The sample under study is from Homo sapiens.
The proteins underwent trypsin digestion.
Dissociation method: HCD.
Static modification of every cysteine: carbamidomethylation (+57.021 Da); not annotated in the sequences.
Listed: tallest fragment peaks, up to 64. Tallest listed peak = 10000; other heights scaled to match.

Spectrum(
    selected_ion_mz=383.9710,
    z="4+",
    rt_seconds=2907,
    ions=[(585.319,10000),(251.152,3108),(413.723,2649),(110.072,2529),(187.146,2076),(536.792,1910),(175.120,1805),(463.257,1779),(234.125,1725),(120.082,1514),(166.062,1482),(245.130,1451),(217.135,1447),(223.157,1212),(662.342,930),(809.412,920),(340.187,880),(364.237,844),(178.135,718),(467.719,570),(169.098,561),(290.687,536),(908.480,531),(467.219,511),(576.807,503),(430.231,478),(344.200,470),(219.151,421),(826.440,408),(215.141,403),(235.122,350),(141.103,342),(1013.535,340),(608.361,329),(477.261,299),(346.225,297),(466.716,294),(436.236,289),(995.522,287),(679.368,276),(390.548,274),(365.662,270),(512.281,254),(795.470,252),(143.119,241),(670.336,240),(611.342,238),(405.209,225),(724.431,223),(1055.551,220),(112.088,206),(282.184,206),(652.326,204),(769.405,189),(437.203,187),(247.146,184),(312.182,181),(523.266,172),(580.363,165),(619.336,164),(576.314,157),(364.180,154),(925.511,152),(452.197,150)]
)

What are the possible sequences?
1. LLHPFVFGQYRR - 99%

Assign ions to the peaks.
immonium H = 110.072 | immonium R-NH3 = 112.088 | immonium F = 120.082 | y1 = 175.120 | int(PF-CO) = 217.135 | int(FV-CO) = 219.151 | int(LH-CO) = 223.157 | int(HP) = 235.122 | int(PF) = 245.130 | int(FV) = 247.146 | int(LH) = 251.152 | y5++ = 340.187 | int(PFV) = 344.200 | b3-H2O = 346.225 | b3 = 364.237 | y9+++ = 390.548 | y6-NH3++ = 405.209 | y6++ = 413.723 | y10+++ = 436.236 | y7++ = 463.257 | y3-NH3 = 477.261 | y8++ = 536.792 | y9-NH3++ = 576.807 | a5 = 580.363 | y9++ = 585.319 | b5 = 608.361 | y5-NH3 = 662.342 | y5 = 679.368 | y6-NH3 = 809.412 | y6 = 826.440 | y7-NH3 = 908.480 | y7 = 925.511 | y8-NH3 = 1055.551

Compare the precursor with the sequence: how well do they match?
Calculation gives m/z 383.9676, hence an error of +8.9 ppm.

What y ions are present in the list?
y1, y5, y6, y7, y8, y9 and y10.

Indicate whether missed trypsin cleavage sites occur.
It contains 1, located after R11.

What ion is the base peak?
What appears at m/z 585.319 is y9++, namely the last 9 residues (PFVFGQYRR), charge 2+.